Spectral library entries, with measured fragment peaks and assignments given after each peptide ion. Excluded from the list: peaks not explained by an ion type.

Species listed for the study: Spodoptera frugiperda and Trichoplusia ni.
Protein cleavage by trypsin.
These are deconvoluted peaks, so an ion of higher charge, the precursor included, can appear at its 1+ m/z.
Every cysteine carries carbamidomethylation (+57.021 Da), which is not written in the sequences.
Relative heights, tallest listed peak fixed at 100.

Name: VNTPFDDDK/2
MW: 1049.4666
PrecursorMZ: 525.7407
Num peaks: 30
129.102 9 y1-H2O+
130.086 4 y1-NH3+
147.113 8 y1+
186.124 5 a2+
188.103 2 int. NT-CO
197.092 9 b2-NH3+
214.119 39 b2+
216.098 7 int. NT
217.135 2 int. PF-CO
244.130 5 y2-H2O+
245.128 1 int. PF
262.140 17 y2+
298.139 2 b3-NH3+
315.167 11 b3+
360.155 3 int. PFD
368.661 12 y6++
377.165 9 y3+
419.187 4 y7++
475.181 10 int. PFDD
492.194 13 y4+
516.734 2 precursor-H2O++
517.227 1 precursor-NH3++
590.213 12 int. PFDDD
639.263 16 y5+
718.305 4 y6-H2O+
736.315 100 y6+
819.351 16 y7-H2O+
837.363 40 y7+
933.391 25 y8-H2O+
951.406 19 y8+
Est. probability: 0.99

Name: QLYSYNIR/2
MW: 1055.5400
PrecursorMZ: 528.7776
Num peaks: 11
136.076 48 Y immonium
175.119 13 y1+
214.155 22 a2+
224.140 18 b2-H2O+
242.150 10 b2+
288.203 3 y2+
402.247 13 y3+
565.309 33 y4+
652.344 71 y5+
815.407 100 y6+
928.496 10 y7+
Est. probability: 0.99

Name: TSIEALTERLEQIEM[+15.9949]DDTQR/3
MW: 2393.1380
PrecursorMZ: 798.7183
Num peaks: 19
161.093 8 a2+
171.079 3 b2-H2O+
175.119 14 y1+
189.087 21 b2+
284.161 22 b3-H2O+
404.226 15 y3+
519.253 18 y4+
634.284 5 y5+
717.320 6 y6-CH4SO+
781.324 5 y6+
1046.996 28 y17++
1103.543 6 y18++
1715.828 51 y14-CH4SO+
1779.818 45 y14+
1828.896 29 y15-CH4SO+
1892.900 52 y15+
1899.938 59 y16-CH4SO+
1963.950 79 y16+
2028.984 100 y17-CH4SO+
Est. probability: 0.99

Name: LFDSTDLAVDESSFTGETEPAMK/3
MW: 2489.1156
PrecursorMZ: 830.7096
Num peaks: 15
120.081 38 F immonium
130.087 5 y1-NH3+
147.113 9 y1+
233.164 20 a2+
245.076 11 int. DE
261.159 6 b2+
278.152 10 y2+
446.243 76 y4+
575.290 7 y5+
676.337 11 y6+
805.370 7 y7+
862.399 100 y8+
963.443 59 y9+
1110.509 10 y10+
1284.580 10 y12+
Est. probability: 0.99